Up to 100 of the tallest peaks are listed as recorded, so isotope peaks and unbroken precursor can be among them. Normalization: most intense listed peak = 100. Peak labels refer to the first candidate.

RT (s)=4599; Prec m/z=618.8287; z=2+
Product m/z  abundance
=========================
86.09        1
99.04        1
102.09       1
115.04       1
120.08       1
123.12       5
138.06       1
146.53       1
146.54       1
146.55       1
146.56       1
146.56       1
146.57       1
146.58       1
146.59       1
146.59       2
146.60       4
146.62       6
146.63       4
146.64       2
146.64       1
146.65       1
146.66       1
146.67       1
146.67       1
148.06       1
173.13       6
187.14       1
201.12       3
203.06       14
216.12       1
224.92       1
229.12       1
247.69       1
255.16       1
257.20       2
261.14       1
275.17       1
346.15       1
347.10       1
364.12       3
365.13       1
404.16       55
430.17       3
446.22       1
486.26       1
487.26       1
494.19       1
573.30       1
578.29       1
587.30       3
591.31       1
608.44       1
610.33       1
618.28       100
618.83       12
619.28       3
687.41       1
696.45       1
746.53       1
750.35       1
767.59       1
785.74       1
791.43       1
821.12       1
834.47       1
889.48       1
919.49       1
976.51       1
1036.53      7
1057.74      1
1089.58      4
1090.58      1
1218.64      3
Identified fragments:
86.09 → immonium L/I
120.08 → immonium F
148.06 → y1
173.13 → a2
201.12 → b2
261.14 → y2
446.22 → y4
618.83 → parent^2
687.41 → y6
791.43 → b7
834.47 → y7
919.49 → b8
976.51 → b9
1036.53 → y9
1089.58 → b10
1090.58 → b10+i
ID: SLSDFKIQGLE
Confidence: 99%
Alternative assignments: none in contention
Molecular formula: C55H89N13O19
Precursor mass error: +2.5 ppm
Share of listed intensity explained: 15%
Backbone bonds with an ion: 7 of 10
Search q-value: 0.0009
Organism: Homo sapiens
Order not fixed by the main ion series: S1-L2, S3-D4, K6-I7

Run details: The sample is from Homo sapiens. Protease digestion: not performed. Recorded on Orbitrap Fusion.